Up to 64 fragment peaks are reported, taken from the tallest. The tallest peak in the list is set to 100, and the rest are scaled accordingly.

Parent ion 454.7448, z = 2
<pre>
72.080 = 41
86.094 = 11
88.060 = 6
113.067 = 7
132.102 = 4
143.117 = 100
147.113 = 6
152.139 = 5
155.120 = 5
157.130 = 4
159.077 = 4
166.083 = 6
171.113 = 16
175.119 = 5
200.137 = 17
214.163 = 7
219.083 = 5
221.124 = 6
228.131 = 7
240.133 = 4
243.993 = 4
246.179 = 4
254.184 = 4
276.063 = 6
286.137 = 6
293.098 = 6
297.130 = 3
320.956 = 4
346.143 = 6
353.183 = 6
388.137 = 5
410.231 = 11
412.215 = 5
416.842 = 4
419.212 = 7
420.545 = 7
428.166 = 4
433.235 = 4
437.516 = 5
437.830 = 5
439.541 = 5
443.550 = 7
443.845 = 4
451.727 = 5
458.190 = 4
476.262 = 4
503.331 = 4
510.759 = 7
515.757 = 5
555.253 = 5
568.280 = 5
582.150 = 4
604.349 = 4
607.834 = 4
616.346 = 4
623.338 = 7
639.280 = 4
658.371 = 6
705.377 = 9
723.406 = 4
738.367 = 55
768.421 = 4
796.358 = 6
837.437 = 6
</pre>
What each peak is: 147.113 (y1+), 623.338 (y5+), 738.367 (y6+), 837.437 (y7+), 171.113 (b2+), 286.137 (b3+), 143.117 (a2+), 72.080 (imm(V))
Assignment: AVDFTVEK
Chance of being right: 90%
PTMs: none
Formula: C41H65N9O14
Matched intensity: 44%
Cleavages seen: 4 of 7
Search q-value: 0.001
Residues the ladder does not order: F4-E7

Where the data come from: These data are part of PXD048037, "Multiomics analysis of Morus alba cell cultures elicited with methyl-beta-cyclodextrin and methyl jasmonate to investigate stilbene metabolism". Sample from Morus alba. Proteins were digested with trypsin. Precursors were fragmented using CID; instrument: 6550 iFunnel Q-TOF LC/MS.